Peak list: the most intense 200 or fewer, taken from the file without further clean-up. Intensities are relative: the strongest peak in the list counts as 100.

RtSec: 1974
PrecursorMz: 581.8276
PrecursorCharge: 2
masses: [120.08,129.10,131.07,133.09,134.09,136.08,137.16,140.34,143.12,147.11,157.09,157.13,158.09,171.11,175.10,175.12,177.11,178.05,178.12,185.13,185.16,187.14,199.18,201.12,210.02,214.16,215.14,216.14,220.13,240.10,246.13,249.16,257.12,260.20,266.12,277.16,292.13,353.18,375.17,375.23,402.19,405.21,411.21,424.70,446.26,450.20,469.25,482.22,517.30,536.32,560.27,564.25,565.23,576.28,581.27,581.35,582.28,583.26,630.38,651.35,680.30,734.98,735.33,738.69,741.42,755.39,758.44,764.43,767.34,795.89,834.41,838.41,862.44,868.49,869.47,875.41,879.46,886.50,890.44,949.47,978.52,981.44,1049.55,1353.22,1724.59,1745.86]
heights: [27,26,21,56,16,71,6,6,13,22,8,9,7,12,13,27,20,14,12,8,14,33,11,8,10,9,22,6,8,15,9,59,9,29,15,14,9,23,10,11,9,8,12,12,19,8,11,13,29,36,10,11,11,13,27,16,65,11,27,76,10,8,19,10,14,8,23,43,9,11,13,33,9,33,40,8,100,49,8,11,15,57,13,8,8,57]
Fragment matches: {"129.10": "y1-H2O", "136.08": "imm Y", "147.11": "y1", "249.16": "a2", "260.20": "y2", "277.16": "b2", "375.23": "y3", "405.21": "b3", "446.26": "y4", "517.30": "y5", "630.38": "y6", "741.42": "y7-NH3", "758.44": "y7", "868.49": "y8-H2O", "869.47": "y8-NH3", "886.50": "y8", "1049.55": "y9"}
Suggested sequence: LYQQLAADLK
Match probability: 99%
Runners-up: nothing close
Calculated mass: 1161.6394 Da
Error: +1.1 ppm
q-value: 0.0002
Stretches of unproven order: none

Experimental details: Digestion enzyme: trypsin. Tandem mass spectra were obtained on Q Exactive Plus.